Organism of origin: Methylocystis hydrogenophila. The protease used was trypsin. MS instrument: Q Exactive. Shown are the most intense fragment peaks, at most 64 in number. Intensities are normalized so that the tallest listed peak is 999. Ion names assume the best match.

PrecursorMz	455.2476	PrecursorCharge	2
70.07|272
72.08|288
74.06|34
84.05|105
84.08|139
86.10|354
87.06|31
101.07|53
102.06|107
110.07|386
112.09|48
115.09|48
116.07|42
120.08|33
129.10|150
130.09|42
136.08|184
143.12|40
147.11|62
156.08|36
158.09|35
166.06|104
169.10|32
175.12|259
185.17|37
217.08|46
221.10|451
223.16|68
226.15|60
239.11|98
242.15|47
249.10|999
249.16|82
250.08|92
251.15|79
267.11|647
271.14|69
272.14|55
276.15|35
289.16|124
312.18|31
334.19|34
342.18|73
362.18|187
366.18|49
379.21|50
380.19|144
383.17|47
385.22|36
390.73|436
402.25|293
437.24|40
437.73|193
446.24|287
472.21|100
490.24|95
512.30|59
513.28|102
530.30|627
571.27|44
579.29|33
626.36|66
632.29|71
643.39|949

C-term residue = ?
The residue is arginine (R).

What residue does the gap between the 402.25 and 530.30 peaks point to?
Here the gap is 128.05, a match for glutamine (Q) with its residue mass of 128.06.

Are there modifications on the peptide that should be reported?
No.

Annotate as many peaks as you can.
175.12 y1 | 289.16 y2 | 402.25 y3 | 530.30 y4 | 643.39 y5 | 390.73 y6(2+) | 267.11 b2 | 380.19 b3 | 158.09 y1-17 | 272.14 y2-17 | 385.22 y3-17 | 512.30 y4-18 | 513.28 y4-17 | 626.36 y5-17 | 249.10 b2-18 | 362.18 b3-18 | 490.24 b4-18 | 102.06 a1 | 239.11 a2 | 446.24 p-18(2+) | 223.16 HL-28 internal | 242.15 LQ internal | 251.15 HL internal | 379.21 HLQ internal | 84.05 Imm-E-18 | 86.10 Imm-L/I | 87.06 Imm-N | 101.07 Imm-Q | 110.07 Imm-H | 112.09 Imm-R-17

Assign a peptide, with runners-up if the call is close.
EHLQLNR (confidence 99%)